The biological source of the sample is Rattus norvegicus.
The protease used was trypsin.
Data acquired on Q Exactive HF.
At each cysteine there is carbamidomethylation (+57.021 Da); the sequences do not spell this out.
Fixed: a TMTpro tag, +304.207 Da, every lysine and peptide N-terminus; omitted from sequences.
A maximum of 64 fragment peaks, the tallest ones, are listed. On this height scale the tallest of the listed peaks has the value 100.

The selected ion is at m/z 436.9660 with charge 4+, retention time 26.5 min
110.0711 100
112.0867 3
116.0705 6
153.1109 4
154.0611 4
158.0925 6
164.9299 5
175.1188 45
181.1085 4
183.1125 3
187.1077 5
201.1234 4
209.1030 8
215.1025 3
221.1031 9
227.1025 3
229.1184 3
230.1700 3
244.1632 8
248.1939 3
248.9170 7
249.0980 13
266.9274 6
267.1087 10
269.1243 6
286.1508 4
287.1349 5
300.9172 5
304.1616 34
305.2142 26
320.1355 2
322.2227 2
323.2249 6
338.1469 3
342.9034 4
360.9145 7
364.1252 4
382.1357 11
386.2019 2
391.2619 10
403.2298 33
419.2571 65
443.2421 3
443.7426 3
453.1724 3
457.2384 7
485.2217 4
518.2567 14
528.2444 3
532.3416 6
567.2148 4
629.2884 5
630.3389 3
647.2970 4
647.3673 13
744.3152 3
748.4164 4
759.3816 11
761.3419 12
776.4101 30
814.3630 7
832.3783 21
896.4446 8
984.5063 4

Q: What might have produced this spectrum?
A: NIDEHANEDVER - very high

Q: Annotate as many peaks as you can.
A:
ion	m/z
y1 +R	175.1188
y2 +E	304.1616
y3 +V	403.2298
y4 +D	518.2567
y5 +E	647.2970
y6 +N	761.3419
y7 +A	832.3783
y8^2+ +H	485.2217
b1 +N	419.2571
b2 +I	532.3416
b3 +D	647.3673
b4 +E	776.4101
b5^2+ +H	457.2384
b6 +A	984.5063
y1-NH3	158.0925
y2-H2O	286.1508
y2-NH3	287.1349
y3-NH3	386.2019
y5-H2O	629.2884
y6-NH3	744.3152
y7-H2O	814.3630
b3-NH3	630.3389
b4-NH3	759.3816
b5-NH3	896.4446
a1	391.2619
a4	748.4164
internal HA-CO	181.1085
internal DV-CO	187.1077
internal ID-CO	201.1234
internal HA	209.1030
internal DV	215.1025
internal ID	229.1184
internal EH-H2O	249.0980
internal EH	267.1087
internal EHA-H2O	320.1355
internal EHA	338.1469
internal DEH-H2O	364.1252
internal DEH	382.1357
internal DEHA	453.1724
immonium H	110.0711
immonium R-NH3	112.0867
tag ion	305.2142

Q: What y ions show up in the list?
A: y1, y2, y3, y4, y5, y6, y7 and y8.

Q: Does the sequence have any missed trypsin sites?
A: None.

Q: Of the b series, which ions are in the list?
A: b1, b2, b3, b4, b5 and b6.